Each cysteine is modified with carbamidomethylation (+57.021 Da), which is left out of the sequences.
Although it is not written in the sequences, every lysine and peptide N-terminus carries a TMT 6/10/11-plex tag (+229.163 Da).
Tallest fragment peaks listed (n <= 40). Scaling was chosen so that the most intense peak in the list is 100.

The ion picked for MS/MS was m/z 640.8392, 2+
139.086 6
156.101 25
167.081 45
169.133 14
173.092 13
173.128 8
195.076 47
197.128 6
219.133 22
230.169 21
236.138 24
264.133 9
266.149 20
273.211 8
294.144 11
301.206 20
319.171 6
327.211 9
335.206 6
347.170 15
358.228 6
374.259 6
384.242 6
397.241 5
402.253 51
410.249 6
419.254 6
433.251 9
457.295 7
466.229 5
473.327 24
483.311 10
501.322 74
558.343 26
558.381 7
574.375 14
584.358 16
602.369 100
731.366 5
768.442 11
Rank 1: QS[+79.9663]GPEPK (0.85)
Mods: phosphorylation on S2
Mass error: +4.6 ppm
Share of listed intensity explained: 23%
Bonds covered: 3 of 6
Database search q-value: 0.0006
Ions assigned: 602.369 -> y3 | 473.327 -> y2 | 230.169 -> intact tag | 584.358 -> y3-H2O | 358.228 -> b1

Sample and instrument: The sample analysed here came from Homo sapiens. Digestion was done with trypsin. MS used: Q Exactive.